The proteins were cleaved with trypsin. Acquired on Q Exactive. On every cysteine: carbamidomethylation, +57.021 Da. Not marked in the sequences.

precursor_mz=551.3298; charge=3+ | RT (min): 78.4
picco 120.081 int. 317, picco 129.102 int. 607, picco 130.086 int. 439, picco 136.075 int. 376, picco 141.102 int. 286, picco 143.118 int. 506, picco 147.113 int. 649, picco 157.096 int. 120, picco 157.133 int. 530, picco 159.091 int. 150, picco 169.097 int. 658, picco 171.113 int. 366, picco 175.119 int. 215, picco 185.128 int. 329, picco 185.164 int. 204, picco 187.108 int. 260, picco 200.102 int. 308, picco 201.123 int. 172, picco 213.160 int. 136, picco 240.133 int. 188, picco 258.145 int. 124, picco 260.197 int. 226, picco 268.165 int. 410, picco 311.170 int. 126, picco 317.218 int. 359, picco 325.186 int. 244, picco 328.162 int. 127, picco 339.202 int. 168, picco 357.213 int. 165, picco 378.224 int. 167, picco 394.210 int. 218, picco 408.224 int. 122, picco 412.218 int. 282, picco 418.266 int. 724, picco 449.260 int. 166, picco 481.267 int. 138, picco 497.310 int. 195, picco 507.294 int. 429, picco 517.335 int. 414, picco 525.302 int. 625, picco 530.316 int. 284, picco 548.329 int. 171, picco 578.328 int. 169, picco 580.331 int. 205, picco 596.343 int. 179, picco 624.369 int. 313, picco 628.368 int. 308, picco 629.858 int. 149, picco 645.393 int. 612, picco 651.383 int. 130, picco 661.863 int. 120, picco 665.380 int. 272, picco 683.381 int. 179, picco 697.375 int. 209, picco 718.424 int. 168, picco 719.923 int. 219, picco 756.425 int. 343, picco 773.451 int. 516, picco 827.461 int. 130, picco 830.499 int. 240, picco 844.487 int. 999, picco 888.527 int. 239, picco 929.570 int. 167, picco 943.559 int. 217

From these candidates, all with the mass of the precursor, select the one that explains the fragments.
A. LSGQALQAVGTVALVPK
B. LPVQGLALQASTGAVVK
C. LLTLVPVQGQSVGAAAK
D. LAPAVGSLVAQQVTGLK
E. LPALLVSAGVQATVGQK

D, sequence LAPAVGSLVAQQVTGLK. Per candidate, the matched b and y ions number 3 for A, 1 for B, 1 for C, 11 for D and 1 for E.

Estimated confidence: 99%
Interpreted peaks:
ion	m/z
y1-H2O	129.102
y1-NH3	130.086
y1	147.113
a2	157.133
b2	185.128
y4-NH3++	201.123
internal APA	240.133
internal GSL	258.145
y2	260.197
internal PAV	268.165
y3	317.218
internal PAVG	325.186
internal AQQ	328.162
internal APAV	339.202
internal VGSL	357.213
y7-H2O++	378.224
internal PAVGS	412.218
y4	418.266
y5	517.335
internal PAVGSL	525.302
b7-H2O	578.328
b7	596.343
y6-NH3	628.368
y6	645.393
y7-NH3	756.425
y7	773.451
y8-NH3	827.461
y8	844.487
y9	943.559